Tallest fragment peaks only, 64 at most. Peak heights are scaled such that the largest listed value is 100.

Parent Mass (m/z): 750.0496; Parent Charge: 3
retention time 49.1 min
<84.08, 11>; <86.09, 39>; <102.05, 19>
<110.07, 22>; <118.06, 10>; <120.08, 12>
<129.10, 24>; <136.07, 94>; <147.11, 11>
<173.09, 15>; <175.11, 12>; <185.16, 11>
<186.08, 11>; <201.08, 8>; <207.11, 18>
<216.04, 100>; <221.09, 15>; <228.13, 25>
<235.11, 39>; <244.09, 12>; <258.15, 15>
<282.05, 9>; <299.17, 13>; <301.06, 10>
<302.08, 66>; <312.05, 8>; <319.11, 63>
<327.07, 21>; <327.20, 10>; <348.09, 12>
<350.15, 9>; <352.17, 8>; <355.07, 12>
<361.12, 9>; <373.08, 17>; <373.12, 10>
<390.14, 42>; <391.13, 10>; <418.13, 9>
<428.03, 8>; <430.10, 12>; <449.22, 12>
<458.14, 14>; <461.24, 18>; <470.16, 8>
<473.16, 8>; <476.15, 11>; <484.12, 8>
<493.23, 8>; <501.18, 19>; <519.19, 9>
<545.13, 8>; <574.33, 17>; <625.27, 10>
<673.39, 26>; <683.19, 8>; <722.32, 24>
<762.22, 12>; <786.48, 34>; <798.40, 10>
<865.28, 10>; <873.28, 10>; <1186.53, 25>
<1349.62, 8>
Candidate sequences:
1. AEYTPHVDTGDYIIVLNAEK 0.90
Modifications: none
Calculated mass: 2247.1059 Da
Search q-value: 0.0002
Precursor neutral mass: 2247.127 Da
Matched peaks:
<84.08, 11> "?"; <86.09, 39> "?"; <102.05, 19> "?"
<110.07, 22> "?"; <118.06, 10> "?"; <120.08, 12> "?"
<129.10, 24> "?"; <136.07, 94> "?"; <147.11, 11> "y1"
<173.09, 15> "a2"; <175.11, 12> "?"; <185.16, 11> "?"
<186.08, 11> "?"; <201.08, 8> "b2"; <207.11, 18> "?"
<216.04, 100> "?"; <221.09, 15> "?"; <228.13, 25> "?"
<235.11, 39> "?"; <244.09, 12> "?"; <258.15, 15> "y2-H2O"
<282.05, 9> "?"; <299.17, 13> "?"; <301.06, 10> "?"
<302.08, 66> "?"; <312.05, 8> "?"; <319.11, 63> "?"
<327.07, 21> "?"; <327.20, 10> "?"; <348.09, 12> "?"
<350.15, 9> "b6^2"; <352.17, 8> "?"; <355.07, 12> "?"
<361.12, 9> "?"; <373.08, 17> "?"; <373.12, 10> "?"
<390.14, 42> "?"; <391.13, 10> "?"; <418.13, 9> "?"
<428.03, 8> "?"; <430.10, 12> "?"; <449.22, 12> "?"
<458.14, 14> "?"; <461.24, 18> "y4"; <470.16, 8> "?"
<473.16, 8> "?"; <476.15, 11> "?"; <484.12, 8> "?"
<493.23, 8> "?"; <501.18, 19> "?"; <519.19, 9> "?"
<545.13, 8> "?"; <574.33, 17> "y5"; <625.27, 10> "?"
<673.39, 26> "y6"; <683.19, 8> "?"; <722.32, 24> "?"
<762.22, 12> "?"; <786.48, 34> "y7"; <798.40, 10> "b7"
<865.28, 10> "?"; <873.28, 10> "?"; <1186.53, 25> "b11"
<1349.62, 8> "b12"

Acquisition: Phosphoproteomic-style LC-MS/MS runs of what is probably Klebsiella pneumoniae, with peptides enriched by hydroxy acid-modified metal oxide chromatography (HAMMOC). Runs include enriched samples, a precipitate fraction and a magA-labelled sample set, each in duplicate. Protein cleavage by trypsin.